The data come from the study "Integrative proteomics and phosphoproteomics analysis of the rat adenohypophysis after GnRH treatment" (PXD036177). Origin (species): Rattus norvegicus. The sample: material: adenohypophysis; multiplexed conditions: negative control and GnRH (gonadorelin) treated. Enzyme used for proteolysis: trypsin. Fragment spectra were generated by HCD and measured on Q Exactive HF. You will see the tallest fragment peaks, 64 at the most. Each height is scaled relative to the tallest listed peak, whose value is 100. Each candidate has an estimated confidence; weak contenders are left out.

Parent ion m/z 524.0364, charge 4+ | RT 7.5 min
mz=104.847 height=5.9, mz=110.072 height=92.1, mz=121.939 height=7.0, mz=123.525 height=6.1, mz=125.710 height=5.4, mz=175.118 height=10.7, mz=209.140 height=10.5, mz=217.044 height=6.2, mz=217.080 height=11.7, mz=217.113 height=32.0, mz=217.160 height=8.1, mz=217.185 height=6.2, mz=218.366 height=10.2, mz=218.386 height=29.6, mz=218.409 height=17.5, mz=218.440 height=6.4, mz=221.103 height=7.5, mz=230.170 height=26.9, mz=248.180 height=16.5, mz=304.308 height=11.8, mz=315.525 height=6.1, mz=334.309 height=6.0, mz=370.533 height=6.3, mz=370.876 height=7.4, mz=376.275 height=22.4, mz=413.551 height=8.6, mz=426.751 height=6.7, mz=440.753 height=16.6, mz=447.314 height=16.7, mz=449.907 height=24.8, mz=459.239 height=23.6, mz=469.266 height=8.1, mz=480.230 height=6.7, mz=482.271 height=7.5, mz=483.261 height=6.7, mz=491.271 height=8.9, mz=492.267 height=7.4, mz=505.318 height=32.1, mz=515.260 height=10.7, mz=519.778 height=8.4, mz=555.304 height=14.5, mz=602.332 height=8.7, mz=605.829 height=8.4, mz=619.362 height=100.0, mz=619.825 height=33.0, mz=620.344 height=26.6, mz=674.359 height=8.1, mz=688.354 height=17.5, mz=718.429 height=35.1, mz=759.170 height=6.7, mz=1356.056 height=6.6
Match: (+229.16)-RGAAASHTQEHVNEK(+229.16)
Confidence: high
Not ruled out: none found
Bond coverage: 8 of 14
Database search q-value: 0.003
Matched peaks: 619.362 -> y3, 110.072 -> H immonium, 718.429 -> y4, 619.825 -> b10^2+, 505.318 -> y2, 230.170 -> intact tag, 459.239 -> b11^3+, 376.275 -> y1, 688.354 -> b11^2+, 440.753 -> b7^2+, 555.304 -> b9^2+, 491.271 -> b8^2+, 602.332 -> y3-NH3, 413.551 -> b10^3+, 519.778 -> parent-NH3^4+, 482.271 -> b8-H2O^2+, 492.267 -> b12^3+